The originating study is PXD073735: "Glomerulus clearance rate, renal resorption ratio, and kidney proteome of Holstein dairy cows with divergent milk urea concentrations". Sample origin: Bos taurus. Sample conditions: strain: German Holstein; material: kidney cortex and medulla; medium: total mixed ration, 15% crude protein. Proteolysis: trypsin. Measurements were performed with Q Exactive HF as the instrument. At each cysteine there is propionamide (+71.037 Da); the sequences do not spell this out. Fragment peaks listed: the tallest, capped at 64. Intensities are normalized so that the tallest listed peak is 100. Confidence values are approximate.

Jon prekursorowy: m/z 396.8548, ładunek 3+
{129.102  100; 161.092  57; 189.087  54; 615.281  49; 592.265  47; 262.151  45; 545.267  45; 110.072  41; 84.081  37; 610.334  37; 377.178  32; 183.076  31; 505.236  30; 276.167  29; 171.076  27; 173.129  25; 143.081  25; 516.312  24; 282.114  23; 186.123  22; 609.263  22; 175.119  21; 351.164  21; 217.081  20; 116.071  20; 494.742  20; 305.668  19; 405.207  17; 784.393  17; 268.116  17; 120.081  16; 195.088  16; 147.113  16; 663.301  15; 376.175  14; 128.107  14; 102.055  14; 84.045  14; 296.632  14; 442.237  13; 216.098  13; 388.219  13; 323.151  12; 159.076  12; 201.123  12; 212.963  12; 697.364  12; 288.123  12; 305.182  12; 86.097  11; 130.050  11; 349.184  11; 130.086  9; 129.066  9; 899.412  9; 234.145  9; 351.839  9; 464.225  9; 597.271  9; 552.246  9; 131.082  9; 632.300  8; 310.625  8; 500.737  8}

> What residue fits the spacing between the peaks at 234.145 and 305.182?
Difference 71.037, in line with alanine (A) (residue mass 71.037).

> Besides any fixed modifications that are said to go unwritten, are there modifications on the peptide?
Nope.

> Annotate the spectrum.
147.113	y1 +K
234.145	y2 +S
305.182	y3 +A
442.237	y4 +H
610.334	y6 +PA
305.668	y6++
697.364	y7 +S
349.184	y7++
784.393	y8 +S
899.412	y9 +D
500.737	y10++ +T
189.087	b2 +TS
129.102	y1-H2O
130.086	y1-NH3
171.076	b2-H2O
161.092	a2
464.225	int(PAHAS)
84.081	imm K-NH3
110.072	imm H

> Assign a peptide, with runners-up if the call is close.
1. TSTDSSPAHASK - 0.99

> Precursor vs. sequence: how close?
Compared with the calculated m/z (396.8546), the error amounts to +0.6 ppm.

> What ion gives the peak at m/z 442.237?
At m/z 442.237 the ion is y4, which denotes the last 4 residues (HASK), charge 1+.